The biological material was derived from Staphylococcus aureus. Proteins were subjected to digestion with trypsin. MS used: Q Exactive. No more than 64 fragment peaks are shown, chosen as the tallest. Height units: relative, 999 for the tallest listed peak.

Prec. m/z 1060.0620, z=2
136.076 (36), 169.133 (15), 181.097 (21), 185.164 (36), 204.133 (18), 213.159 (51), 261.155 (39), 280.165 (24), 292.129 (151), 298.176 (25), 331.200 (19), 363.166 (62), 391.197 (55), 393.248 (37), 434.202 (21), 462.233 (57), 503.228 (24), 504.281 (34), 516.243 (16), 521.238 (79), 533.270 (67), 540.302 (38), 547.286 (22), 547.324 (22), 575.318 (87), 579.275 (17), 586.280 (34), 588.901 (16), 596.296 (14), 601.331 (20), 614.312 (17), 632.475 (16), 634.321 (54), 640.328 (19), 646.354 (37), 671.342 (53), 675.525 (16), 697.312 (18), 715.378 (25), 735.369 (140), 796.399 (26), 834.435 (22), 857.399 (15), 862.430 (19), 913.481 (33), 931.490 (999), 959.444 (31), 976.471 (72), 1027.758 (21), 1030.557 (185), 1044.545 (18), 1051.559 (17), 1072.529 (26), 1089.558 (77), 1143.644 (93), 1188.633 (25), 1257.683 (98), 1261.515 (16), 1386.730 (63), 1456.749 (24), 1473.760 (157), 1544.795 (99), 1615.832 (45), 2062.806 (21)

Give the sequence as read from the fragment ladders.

Charge 2+ and m/z 1060.0620 put the neutral mass of the precursor at 2118.109 Da.

The y series is read from the C-terminus and starts from water plus a proton (19.018):
y2 204.133: +185.115 = a gap that fits G + K (order open)
y3 261.155: +57.022 = G
y5 521.238: +260.083 = a gap that fits E + M (order open)
y6 634.321: +113.083 = L/I
y7 735.369: +101.048 = T
y8 834.435: +99.066 = V
y9 931.490: +97.055 = P
y10 1030.557: +99.067 = V
y11 1143.644: +113.087 = L/I
y12 1257.683: +114.039 = N
y13 1386.730: +129.047 = E
y14 1473.760: +87.030 = S
y15 1544.795: +71.035 = A
y16 1615.832: +71.037 = A
Last y -> MH+ (whole peptide): 503.28 = an open gap

The b ions, taken from the N-terminus, build up from a proton (1.007):
b2 213.159: +212.152 = a gap that fits L/I + V (order open)
b4 504.281: +291.122 = a gap that fits Q + Y (order open)
b5 575.318: +71.037 = A
b6 646.354: +71.036 = A
b8 862.430: +216.076 = a gap that fits C + L/I, or D + T, or E + S (order open)
b9 976.471: +114.041 = N
b10 1089.558: +113.087 = L/I
b11 1188.633: +99.075 = V

Partial sequence: [gap 212.152][gap 291.122]AASENLVPVTL[gap 260.083]G[gap 185.115]. Mass does not tell L from I, so L stands for either.

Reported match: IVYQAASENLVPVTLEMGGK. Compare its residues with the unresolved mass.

212.152: IV, 212.152 by calculation
291.122: YQ, 291.122 by calculation
260.083: EM, 260.083 by calculation
185.115: GK, 185.116 by calculation
Peptide mass: 2118.103 Da (calculated).

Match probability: 99%
Identified fragments:
y9 931.490
y10 1030.557
y14 1473.760
internal YQ 292.129
y7 735.369
y15 1544.795
y12 1257.683
y11 1143.644
b5 575.318
y5 521.238
b10 1089.558
b9 976.471
y13 1386.730
internal YQA 363.166
internal VYQA 462.233
internal VYQ 391.197
y6 634.321
internal PVTLEM 671.342
b2 213.159
y16 1615.832
y3 261.155
internal PVTLE 540.302
b6 646.354
a2 185.164
Imm-Y 136.076
b4 504.281
y9-H2O 913.481
b9-NH3 959.444
b10-NH3 1072.529
internal PVT 298.176
b7-H2O 715.378
b11 1188.633
y5-H2O 503.228
internal PVT-H2O 280.165
a5 547.324
y8 834.435
internal YQAA 434.202
b8 862.430
y2 204.133